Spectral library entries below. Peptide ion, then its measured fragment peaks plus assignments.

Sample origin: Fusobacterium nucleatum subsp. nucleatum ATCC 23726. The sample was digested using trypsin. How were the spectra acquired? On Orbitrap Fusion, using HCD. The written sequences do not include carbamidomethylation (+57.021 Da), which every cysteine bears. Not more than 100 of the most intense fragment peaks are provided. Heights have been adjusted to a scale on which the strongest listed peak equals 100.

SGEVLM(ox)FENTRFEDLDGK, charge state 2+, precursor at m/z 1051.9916
173.371 6
173.402 5
173.460 31
173.486 7
180.102 8
186.123 11 y2-H2O
201.122 6
204.134 56 y2
213.087 14
215.140 7
229.117 9
233.152 5
242.151 28
246.107 5 a3
265.117 12
274.105 100 b3
286.142 13 internal-GEV
288.204 8
314.132 14
319.163 28 y3
325.188 12
343.198 18
345.179 19 a4
348.159 12
355.163 10 b4-H2O
366.167 14
369.187 7
373.173 39 b4
387.177 7
399.226 9 internal-GEVL
426.232 8
427.225 26
432.245 17 y4
445.232 49
458.236 6
459.192 7
461.245 7
476.216 9
486.259 17 b5
534.227 8
546.276 21
548.278 11
571.283 6
589.288 10 y10-NH3++
634.319 6
716.361 8 b7-CH4SO
777.351 9
834.406 9
834.921 11
979.485 7 y8
991.473 10
1006.504 8
1019.985 22 prec-CH4SO++
1020.499 39
1021.441 10
1064.520 10
1120.530 12
1122.520 10
1194.574 18 y10
1195.604 14
1323.596 16 y11
1350.613 13
1452.699 8 y12-H2O
1463.733 9
1470.688 29 y12
1471.677 29
1535.759 12
1553.715 25 y13-CH4SO
1554.733 31
1555.664 9
1556.574 10
1607.739 18 b14-CH4SO
1617.700 10 y13
1666.816 14 y14-CH4SO
1667.806 15 y14-CH4SO 13C
1671.742 9 b14
1837.859 9
Est. probability: 99%